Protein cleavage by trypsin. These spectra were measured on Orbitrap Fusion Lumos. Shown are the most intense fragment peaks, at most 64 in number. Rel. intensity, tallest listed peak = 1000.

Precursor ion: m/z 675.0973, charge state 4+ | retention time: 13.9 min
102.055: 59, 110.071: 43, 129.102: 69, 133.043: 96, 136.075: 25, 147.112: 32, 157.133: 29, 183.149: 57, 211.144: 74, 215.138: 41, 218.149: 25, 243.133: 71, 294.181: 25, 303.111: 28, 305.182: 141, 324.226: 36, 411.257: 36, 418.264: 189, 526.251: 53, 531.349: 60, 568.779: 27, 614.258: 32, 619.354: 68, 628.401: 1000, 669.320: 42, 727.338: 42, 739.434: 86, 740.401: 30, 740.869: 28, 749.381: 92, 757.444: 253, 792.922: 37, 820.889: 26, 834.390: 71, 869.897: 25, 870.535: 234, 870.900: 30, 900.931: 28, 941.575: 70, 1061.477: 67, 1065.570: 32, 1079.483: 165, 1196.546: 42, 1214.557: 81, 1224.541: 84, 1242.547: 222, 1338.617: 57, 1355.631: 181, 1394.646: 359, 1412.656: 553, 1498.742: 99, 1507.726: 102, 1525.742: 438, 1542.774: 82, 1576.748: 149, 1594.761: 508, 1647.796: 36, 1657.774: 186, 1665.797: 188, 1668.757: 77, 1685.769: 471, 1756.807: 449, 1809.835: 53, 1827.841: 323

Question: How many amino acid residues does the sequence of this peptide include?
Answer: Residues: 24.

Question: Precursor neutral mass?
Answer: Evaluating 4 × (m/z − 1.00728) gives 2696.360 Da.

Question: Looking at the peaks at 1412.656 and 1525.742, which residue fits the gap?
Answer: The residue matching the gap of 113.086 is leucine or isoleucine (L/I), residue mass 113.084.

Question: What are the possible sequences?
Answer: EFAEHITNHYLGLC(+57.02)AALEPILSAK
Reliability: 99%

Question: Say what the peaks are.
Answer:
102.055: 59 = a(1), 110.071: 43 = imm(H), 129.102: 69 = y(1)-H2O, 133.043: 96 = imm(C(cam)), 136.075: 25 = imm(Y), 147.112: 32 = y(1), 157.133: 29 = none, 183.149: 57 = internal-PI-CO, 211.144: 74 = internal-PI, 215.138: 41 = internal-IT, 218.149: 25 = y(2), 243.133: 71 = internal-LE, 294.181: 25 = none, 303.111: 28 = internal-C(+57.02)AA, 305.182: 141 = y(3), 324.226: 36 = internal-PIL, 411.257: 36 = internal-PILS, 418.264: 189 = y(4), 526.251: 53 = none, 531.349: 60 = y(5), 568.779: 27 = none, 614.258: 32 = b(5), 619.354: 68 = none, 628.401: 1000 = y(6), 669.320: 42 = b(11)-H2O^2, 727.338: 42 = b(6), 739.434: 86 = y(7)-H2O, 740.401: 30 = none, 740.869: 28 = none, 749.381: 92 = none, 757.444: 253 = y(7), 792.922: 37 = none, 820.889: 26 = none, 834.390: 71 = b(14)-H2O^2, 869.897: 25 = b(15)-H2O^2, 870.535: 234 = y(8), 870.900: 30 = none, 900.931: 28 = none, 941.575: 70 = y(9), 1061.477: 67 = b(9)-H2O, 1065.570: 32 = none, 1079.483: 165 = b(9), 1196.546: 42 = none, 1214.557: 81 = a(10), 1224.541: 84 = b(10)-H2O, 1242.547: 222 = b(10), 1338.617: 57 = b(11)-NH3, 1355.631: 181 = b(11), 1394.646: 359 = b(12)-H2O, 1412.656: 553 = b(12), 1498.742: 99 = none, 1507.726: 102 = b(13)-H2O, 1525.742: 438 = b(13), 1542.774: 82 = none, 1576.748: 149 = none, 1594.761: 508 = none, 1647.796: 36 = none, 1657.774: 186 = a(14), 1665.797: 188 = none, 1668.757: 77 = b(14)-NH3, 1685.769: 471 = b(14), 1756.807: 449 = b(15), 1809.835: 53 = b(16)-H2O, 1827.841: 323 = b(16)

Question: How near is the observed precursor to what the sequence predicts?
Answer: The theoretical value, m/z 675.0981, yields a relative error of -1.2 ppm.